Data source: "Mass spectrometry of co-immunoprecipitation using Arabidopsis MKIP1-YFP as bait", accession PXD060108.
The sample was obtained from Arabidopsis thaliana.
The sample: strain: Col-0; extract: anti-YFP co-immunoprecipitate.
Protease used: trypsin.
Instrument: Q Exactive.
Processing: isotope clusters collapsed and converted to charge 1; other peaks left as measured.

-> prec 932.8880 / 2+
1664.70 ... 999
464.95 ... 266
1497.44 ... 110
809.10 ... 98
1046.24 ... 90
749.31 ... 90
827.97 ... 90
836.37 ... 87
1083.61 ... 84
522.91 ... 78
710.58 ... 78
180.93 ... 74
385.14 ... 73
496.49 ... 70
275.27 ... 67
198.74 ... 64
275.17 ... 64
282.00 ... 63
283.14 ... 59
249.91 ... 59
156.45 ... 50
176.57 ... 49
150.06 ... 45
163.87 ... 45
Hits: {"EAPANDTDNTSETEDQK": 0.60}
Measured neutral mass: 1863.761 Da
Labelled peaks: 275.17 -> y2, 836.37 -> y7, 1664.70 -> y15, 283.14 -> internal-PAN